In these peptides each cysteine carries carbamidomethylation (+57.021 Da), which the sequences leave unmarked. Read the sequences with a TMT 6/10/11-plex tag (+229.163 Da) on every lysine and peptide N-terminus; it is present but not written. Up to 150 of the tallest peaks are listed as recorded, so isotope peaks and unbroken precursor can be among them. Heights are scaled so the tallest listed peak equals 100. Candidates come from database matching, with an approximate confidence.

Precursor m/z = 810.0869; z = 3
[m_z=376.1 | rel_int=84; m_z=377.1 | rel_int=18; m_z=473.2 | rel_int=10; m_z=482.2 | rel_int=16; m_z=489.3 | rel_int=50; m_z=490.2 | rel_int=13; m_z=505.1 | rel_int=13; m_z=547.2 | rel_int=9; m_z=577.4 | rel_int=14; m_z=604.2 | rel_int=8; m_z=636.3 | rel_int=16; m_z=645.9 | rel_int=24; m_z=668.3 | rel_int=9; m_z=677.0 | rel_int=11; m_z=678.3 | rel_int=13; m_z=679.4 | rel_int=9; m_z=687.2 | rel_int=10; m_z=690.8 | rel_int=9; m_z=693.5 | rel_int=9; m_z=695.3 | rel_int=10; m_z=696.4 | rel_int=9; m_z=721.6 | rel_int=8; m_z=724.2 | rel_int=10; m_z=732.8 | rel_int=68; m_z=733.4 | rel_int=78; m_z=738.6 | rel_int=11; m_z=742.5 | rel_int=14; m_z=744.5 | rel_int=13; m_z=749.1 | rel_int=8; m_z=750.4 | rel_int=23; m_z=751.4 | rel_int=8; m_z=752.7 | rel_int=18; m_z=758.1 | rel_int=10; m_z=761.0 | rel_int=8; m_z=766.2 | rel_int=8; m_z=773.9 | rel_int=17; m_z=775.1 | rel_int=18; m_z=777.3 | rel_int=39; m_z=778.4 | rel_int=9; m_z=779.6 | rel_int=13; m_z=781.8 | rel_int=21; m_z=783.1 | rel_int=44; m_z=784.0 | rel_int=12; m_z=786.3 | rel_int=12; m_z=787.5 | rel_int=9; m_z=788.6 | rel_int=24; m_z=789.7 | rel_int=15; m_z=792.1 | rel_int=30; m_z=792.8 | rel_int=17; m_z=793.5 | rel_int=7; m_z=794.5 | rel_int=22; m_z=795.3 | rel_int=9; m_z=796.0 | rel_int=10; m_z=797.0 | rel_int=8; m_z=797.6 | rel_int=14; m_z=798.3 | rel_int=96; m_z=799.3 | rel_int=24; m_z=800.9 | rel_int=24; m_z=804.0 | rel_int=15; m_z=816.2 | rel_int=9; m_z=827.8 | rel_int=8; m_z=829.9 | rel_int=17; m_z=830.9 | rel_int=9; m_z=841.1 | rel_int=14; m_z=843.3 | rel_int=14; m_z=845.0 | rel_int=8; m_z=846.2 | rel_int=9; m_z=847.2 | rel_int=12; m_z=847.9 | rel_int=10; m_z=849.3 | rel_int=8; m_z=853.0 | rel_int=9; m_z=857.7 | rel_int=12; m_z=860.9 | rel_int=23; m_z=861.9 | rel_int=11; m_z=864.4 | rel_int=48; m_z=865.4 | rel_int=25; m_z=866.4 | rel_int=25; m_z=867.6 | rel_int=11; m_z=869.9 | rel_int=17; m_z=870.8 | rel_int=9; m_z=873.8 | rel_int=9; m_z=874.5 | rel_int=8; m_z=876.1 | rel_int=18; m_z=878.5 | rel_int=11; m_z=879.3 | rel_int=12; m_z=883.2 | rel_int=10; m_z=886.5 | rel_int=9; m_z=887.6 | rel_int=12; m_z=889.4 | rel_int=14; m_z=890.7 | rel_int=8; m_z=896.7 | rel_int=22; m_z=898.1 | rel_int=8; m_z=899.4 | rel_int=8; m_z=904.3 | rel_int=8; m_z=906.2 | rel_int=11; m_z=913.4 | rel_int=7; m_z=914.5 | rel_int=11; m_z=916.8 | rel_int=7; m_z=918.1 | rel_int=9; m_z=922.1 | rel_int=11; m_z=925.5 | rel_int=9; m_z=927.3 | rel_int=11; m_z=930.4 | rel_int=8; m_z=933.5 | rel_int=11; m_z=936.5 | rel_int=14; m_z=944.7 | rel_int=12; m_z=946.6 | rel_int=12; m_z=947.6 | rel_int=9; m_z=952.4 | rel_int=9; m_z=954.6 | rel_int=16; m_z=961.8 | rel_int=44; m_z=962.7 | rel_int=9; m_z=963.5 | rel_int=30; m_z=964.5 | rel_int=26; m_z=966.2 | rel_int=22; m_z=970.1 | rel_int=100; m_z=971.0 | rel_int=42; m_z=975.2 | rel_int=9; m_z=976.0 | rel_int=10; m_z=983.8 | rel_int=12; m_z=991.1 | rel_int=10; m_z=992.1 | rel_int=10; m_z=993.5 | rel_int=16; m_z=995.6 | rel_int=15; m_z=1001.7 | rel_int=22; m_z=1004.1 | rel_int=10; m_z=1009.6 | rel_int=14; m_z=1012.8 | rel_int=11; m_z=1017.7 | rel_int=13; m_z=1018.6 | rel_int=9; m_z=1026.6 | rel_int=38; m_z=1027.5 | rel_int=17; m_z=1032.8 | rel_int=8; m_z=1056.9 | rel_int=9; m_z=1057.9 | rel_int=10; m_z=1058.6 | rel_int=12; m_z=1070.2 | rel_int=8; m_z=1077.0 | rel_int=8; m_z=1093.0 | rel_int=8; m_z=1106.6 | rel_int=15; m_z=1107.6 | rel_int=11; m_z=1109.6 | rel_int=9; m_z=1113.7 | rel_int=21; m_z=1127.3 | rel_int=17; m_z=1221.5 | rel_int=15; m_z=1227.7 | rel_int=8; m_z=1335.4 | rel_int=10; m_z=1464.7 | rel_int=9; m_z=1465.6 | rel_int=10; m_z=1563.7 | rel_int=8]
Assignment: TFAEVTDLDNEVNNM[Oxidation]LK picked at isotope +1 (confidence 75%) or TFAEVTDLDN[Deamidated]EVNNM[Oxidation]LK (confidence 10%)
Deamidation and a 13C precursor both add about 1 Da.
From protein: Laminin subunit gamma-1 (LAMC1, P11047)
Position in protein: 1450-1466
Fragment annotation (first sequence): b(15)²⁺ = 970.1 | y(1) = 376.1 | b(11)²⁺ = 732.8 | y(2) = 489.3 | y(5) = 864.4 | b(5) = 777.3 | b(16)²⁺ = 1026.6 | y(6) = 963.5 | y(5) 13C = 865.4 | y(4) = 750.4 | y(1) 13C = 377.1 | y(3) = 636.3 | b(7) = 993.5 | b(8) = 1106.6 | b(9) = 1221.5 | y(2) 13C = 490.2 | b(4) = 678.3 | b(6) = 878.5 | b(8) 13C = 1107.6 | b(11) 13C = 1465.6 | b(5) 13C = 778.4 | b(11) = 1464.7 | b(10)²⁺ = 668.3 | b(12) = 1563.7 | y(4) 13C = 751.4 | y(8)²⁺ = 604.2

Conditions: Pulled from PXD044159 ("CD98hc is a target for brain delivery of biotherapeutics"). Material from Homo sapiens was analysed. Protease: trypsin. Instrument: Orbitrap Fusion (fragmentation by CID). The fragment scans are low resolution (about ±0.5 m/z).